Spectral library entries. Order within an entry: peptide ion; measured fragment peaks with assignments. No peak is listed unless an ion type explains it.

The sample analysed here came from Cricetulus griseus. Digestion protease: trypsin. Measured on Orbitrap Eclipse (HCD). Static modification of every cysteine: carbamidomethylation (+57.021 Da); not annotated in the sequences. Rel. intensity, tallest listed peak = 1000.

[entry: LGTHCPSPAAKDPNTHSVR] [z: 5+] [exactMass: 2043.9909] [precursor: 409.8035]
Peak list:
(925.449, 182) (y8),(810.424, 510) (y7),(690.356, 226) (y13++),(646.837, 494) (y12++),
(598.313, 251) (y11++),(562.794, 378) (y10++),(527.278, 273) (y9++),(498.284, 203) (y4),
(483.255, 162) (internal PAAKD),(463.227, 320) (y8++),(456.164, 243) (internal GTHC),(431.562, 685) (y12+++),
(428.178, 160) (internal DPNT),(405.715, 1000) (y7++),(396.709, 238) (y7-H2O++),(361.221, 285) (y3),
(296.133, 250) (internal GTH),(274.190, 148) (y2),(240.134, 220) (internal PAA),(175.119, 431) (y1)
//
Posterior probability: 0.99

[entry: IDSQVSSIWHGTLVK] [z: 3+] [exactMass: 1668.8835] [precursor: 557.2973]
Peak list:
(1226.688, 180) (y11),(1127.620, 474) (y10),(1040.579, 157) (y9),(840.471, 348) (y7),
(721.393, 447) (y13++),(654.391, 379) (y6),(614.348, 265) (y11++ M+1),(613.844, 256) (y11++),
(564.314, 381) (y10++),(517.328, 221) (y5),(331.124, 232) (internal DSQ),(313.114, 238) (internal DSQ-H2O),
(229.118, 550) (b2),(201.123, 767) (a2),(159.091, 1000) (imm. W)
//
Posterior probability: 0.99

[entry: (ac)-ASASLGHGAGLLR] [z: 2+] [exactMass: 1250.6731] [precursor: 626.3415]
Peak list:
(1138.641, 45) (y12),(1051.590, 54) (y11),(980.561, 461) (y10),(893.525, 313) (y9),
(780.446, 1000) (y8),(723.430, 372) (y7),(705.320, 43) (b8-H2O),(666.319, 71) (b7),
(648.306, 47) (b7-H2O),(638.320, 111) (a7),(617.336, 381) (parent-H2O++),(586.365, 609) (y6),
(569.816, 277) (y12++),(529.346, 62) (y5),(529.256, 54) (b6),(526.301, 201) (y11++),
(517.301, 74) (y11-H2O++),(490.784, 284) (y10++),(481.784, 46) (y10-H2O++),(458.309, 84) (y4),
(454.229, 117) (b5-H2O),(447.268, 169) (y9++),(395.203, 43) (internal SLGH),(390.727, 165) (y8++),
(362.217, 304) (y7++),(359.155, 326) (b4),(341.145, 518) (b4-H2O),(331.160, 72) (a4),
(272.123, 309) (b3),(254.113, 339) (b3-H2O),(201.123, 49) (internal SL),(201.087, 226) (b2),
(195.087, 45) (internal GH),(183.076, 109) (b2-H2O),(175.118, 184) (y1),(173.128, 93) (internal SL-CO),
(159.076, 57) (internal SA)
//
Posterior probability: 0.99

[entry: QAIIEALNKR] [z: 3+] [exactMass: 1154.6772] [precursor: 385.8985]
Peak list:
(730.417, 308) (y6),(608.339, 124) (b6-H2O),(601.377, 329) (y5),(478.791, 166) (y8++),
(422.256, 422) (y7++),(417.259, 221) (y3),(400.229, 321) (y3-NH3),(379.895, 323) (parent-H2O+++),
(365.714, 301) (y6++),(356.709, 255) (y6-H2O++),(303.215, 129) (y2),(301.193, 169) (y5++),
(175.119, 1000) (y1),(158.092, 156) (y1-NH3)
//
Posterior probability: 0.99